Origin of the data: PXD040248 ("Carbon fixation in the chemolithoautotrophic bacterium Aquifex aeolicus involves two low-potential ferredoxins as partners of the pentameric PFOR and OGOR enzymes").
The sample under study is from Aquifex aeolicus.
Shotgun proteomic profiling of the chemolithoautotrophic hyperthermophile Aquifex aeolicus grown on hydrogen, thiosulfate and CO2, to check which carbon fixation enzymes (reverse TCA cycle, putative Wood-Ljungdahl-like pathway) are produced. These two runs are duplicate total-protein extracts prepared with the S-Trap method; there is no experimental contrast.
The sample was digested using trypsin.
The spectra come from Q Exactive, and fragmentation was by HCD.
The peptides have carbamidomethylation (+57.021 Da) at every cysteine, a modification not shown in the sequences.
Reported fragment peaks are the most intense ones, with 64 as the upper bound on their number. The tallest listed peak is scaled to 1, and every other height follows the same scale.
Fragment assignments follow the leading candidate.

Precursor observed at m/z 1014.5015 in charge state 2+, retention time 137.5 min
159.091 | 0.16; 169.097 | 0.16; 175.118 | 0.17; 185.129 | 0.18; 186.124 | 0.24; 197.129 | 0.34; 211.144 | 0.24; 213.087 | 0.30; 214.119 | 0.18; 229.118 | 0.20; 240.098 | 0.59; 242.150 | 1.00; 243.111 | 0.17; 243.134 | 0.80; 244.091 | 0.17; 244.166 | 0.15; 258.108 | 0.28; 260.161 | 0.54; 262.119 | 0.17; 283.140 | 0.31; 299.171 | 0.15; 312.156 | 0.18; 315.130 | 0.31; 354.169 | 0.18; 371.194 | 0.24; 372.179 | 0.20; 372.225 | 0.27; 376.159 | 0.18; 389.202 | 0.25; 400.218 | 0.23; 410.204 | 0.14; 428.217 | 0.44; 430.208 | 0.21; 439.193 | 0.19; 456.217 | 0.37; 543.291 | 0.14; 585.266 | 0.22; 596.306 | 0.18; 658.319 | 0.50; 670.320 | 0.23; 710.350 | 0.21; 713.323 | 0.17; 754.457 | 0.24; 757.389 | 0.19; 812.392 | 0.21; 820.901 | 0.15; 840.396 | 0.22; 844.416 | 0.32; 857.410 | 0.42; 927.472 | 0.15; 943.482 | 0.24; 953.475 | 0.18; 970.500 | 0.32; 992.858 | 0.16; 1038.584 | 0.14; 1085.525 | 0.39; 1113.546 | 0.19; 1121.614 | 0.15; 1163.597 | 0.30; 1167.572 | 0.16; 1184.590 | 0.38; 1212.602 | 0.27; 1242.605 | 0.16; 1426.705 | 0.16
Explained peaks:
* 169.097 = int. PA
* 185.129 = b2
* 186.124 = int. NV-CO
* 214.119 = int. NV
* 229.118 = int. LD
* 240.098 = int. EQ-H2O
* 242.150 = b3
* 243.111 = int. GAN
* 243.134 = y2-NH3
* 244.091 = int. GGE
* 258.108 = int. EQ
* 260.161 = y2
* 262.119 = int. NF
* 283.140 = int. PAN
* 299.171 = b4
* 315.130 = int. AGGE
* 371.194 = y3-H2O
* 372.179 = y3-NH3
* 389.202 = y3
* 400.218 = a5
* 410.204 = b5-H2O
* 428.217 = b5
* 430.208 = int. PANF
* 543.291 = int. PANFL
* 596.306 = b7
* 658.319 = int. PANFLD
* 710.350 = b8
* 840.396 = b9-NH3
* 844.416 = y9
* 857.410 = b9
* 943.482 = y10
* 953.475 = b10-NH3
* 970.500 = b10
* 1085.525 = b11
* 1167.572 = b12-NH3
* 1184.590 = b12
* 1426.705 = b16
Likeliest peptide: LAGGEPANFLDVGGGANVEQI
ID confidence: secure, 99%
Formula: C88H138N24O31; Intensity explained: 66%; Backbone bonds with an ion: 13 of 20; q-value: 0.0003; From protein: Succinate--CoA ligase [ADP-forming] subunit beta (sucC, O67546); Position in protein: 274-294; Taxon: Aquifex aeolicus; Neutral mass: 2026.988 Da; Termini: one end was not made by the enzyme